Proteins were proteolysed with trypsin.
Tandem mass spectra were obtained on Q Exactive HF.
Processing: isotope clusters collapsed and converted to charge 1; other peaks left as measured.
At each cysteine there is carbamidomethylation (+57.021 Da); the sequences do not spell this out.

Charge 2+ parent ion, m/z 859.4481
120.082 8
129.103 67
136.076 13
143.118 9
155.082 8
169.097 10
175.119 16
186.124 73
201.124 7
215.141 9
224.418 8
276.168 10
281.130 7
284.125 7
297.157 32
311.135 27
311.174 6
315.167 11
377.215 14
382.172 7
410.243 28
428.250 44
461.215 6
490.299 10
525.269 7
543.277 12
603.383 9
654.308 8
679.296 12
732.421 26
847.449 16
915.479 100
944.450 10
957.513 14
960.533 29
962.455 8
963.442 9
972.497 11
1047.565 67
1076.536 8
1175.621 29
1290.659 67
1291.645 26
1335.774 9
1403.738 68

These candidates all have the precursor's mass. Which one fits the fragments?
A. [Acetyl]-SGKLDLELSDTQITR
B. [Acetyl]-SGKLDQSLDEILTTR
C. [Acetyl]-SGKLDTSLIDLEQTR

Answer: B ([Acetyl]-SGKLDQSLDEILTTR).

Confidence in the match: confident, 99%
Marked peaks: {"186.12": "int(GK)", "1403.74": "y12", "1047.57": "y9", "1290.66": "y11", "428.25": "b4", "297.16": "b3-18", "960.53": "y8", "1175.62": "y10", "410.24": "b4-18", "732.42": "y6", "175.12": "y1", "847.45": "y7", "377.22": "y3", "543.28": "b5", "315.17": "b3", "490.30": "y4", "276.17": "y2", "603.38": "y5", "215.14": "int(LT)", "654.31": "b6-17", "525.27": "b5-18", "201.12": "int(SL)"}